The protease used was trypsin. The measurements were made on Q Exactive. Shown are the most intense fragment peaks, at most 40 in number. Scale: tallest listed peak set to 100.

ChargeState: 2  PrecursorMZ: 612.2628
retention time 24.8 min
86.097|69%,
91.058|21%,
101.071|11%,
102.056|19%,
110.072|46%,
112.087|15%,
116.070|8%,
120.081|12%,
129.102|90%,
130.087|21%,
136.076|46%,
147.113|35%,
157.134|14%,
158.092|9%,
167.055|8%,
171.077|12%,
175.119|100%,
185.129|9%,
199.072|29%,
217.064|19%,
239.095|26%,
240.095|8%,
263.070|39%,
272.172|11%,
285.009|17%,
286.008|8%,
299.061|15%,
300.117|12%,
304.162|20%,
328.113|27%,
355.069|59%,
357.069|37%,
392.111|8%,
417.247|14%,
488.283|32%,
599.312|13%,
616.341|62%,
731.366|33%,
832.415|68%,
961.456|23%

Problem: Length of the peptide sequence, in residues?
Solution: 10 amino acid residues.

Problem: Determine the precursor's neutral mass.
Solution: In daltons, 1222.511, from (m/z − 1.00728) × 2.

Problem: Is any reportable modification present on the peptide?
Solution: Yes, report oxidation on M1.

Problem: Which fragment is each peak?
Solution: [(175.119, "y1 +R"), (304.162, "y2 +E"), (417.247, "y3 +I"), (488.283, "y4 +A"), (616.341, "y5 +Q"), (731.366, "y6 +D"), (832.415, "y7 +T"), (961.456, "y8 +E"), (263.070, "b2 +M(ox)D"), (392.111, "b3 +E"), (158.092, "y1-NH3"), (599.312, "y5-NH3"), (199.072, "b2-CH4SO"), (328.113, "b3-CH4SO"), (157.134, "internal AI-CO"), (185.129, "internal AI"), (86.097, "L/I immonium"), (101.071, "Q immonium"), (102.056, "E immonium"), (112.087, "R-NH3 immonium")]

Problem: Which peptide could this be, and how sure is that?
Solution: M(ox)DETDQAIER, very high

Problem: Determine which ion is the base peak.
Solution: The ion y1 accounts for m/z 175.119: the last residue (R), charge 1+.

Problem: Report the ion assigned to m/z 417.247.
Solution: The peak at m/z 417.247 is y3: the last 3 residues (IER), charge 1+.

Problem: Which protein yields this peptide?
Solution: Novel plant SNARE 12 (NPSN12, Q9LNH6), residues 149 to 158; the same sequence is also encoded elsewhere (other genes: 2).